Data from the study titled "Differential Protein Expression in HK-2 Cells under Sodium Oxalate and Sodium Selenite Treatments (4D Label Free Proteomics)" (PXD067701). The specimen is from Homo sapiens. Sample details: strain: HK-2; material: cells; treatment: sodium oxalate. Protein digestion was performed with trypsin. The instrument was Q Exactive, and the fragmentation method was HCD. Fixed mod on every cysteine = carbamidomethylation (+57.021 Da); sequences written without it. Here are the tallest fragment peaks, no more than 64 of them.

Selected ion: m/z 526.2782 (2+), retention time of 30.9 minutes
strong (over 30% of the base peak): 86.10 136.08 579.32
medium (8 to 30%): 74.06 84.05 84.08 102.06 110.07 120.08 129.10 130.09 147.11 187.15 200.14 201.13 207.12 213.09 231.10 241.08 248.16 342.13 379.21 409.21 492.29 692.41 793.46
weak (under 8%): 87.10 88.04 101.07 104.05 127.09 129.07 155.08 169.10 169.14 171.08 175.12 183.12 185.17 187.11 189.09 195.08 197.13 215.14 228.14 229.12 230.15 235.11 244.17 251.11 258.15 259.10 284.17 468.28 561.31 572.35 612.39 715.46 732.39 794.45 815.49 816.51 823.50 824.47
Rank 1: EETLSLMTK
ID confidence: high
Mods: none; Molecular formula: C44H78N10O17S; Monoisotopic mass: 1050.5267 Da; Error: +14.4 ppm; Matched intensity: 62%; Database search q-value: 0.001; Protein: DNA-dependent protein kinase catalytic subunit (PRKDC, P78527); Protein positions: 3477-3485; Residues whose order the peaks leave open: none
Peak identities: imm. L/I at 86.10 | y5 at 579.32 | y1 at 147.11 | internal LS at 201.13 | y1-H2O at 129.10 | y2 at 248.16 | imm. T at 74.06 | imm. E-H2O at 84.05 | imm. K-NH3 at 84.08 | a2 at 231.10 | a1 at 102.06 | y3 at 379.21 | internal TL-CO at 187.15 | y7 at 793.46 | y6 at 692.41 | b3-H2O at 342.13 | y1-NH3 at 130.09 | b2-H2O at 241.08 | y4 at 492.29 | internal TL at 215.14 | imm. M at 104.05 | b2 at 259.10 | imm. L/I isotope at 87.10 | internal LS-H2O at 183.12 | y2-H2O at 230.15 | y5-H2O at 561.31 | internal TL-H2O at 197.13